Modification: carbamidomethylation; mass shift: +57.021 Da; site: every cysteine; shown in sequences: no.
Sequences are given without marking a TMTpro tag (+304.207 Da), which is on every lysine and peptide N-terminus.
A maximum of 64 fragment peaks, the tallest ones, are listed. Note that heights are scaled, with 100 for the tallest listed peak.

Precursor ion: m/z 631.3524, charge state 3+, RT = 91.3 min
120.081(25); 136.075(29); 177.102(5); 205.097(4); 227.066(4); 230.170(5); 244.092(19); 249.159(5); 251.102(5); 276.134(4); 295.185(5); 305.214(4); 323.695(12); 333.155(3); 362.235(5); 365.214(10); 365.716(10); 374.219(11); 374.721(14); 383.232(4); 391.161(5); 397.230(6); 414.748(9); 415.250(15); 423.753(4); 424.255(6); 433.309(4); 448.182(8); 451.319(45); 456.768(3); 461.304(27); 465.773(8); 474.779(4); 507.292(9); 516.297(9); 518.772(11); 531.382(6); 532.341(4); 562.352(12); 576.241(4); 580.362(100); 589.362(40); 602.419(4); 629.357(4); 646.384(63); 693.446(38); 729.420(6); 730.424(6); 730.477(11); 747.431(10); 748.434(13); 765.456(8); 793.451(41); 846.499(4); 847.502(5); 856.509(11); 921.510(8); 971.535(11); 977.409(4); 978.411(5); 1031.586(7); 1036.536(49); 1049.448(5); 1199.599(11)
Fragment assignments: y1 +K (451.319) | y2 +E (580.362) | y3 +I (693.446) | y4 +Y (856.509) | y5 +D (971.535) | b1 +G (362.235) | b2 +V (461.304) | b3 +Q (589.362) | b4 +G (646.384) | b5 +F (793.451) | b6 +Q (921.510) | b7 +D (1036.536) | b8 +Y (1199.599) | y2-H2O (562.352) | b4-NH3 (629.357) | a2 (433.309) | a5 (765.456) | int. GF-CO (177.102) | int. GF (205.097) | int. QD (244.092) | int. FQ (276.134) | int. QGF (333.155) | int. FQD (391.161) | int. GFQD (448.182) | F immonium (120.081) | Y immonium (136.075) | tag ion (305.214)
Sequence: GVQGFQDYIEK
P(correct): 0.99
Not ruled out: none found
Chemical formula: C74[13C]14H136N16[15N]4O25
Calculated mass: 1891.0337 Da
Precursor error: +0.9 ppm
Matched intensity: 69%
Backbone bonds with an ion: 10 of 10

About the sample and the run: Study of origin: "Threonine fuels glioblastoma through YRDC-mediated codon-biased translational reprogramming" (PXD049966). This one is from Homo sapiens. Experimental condition: strain: GSC456; material: glioblastoma stem cells; health: glioblastoma; fraction: 04. Proteins were subjected to digestion with trypsin. Measured on Orbitrap Fusion Lumos (HCD).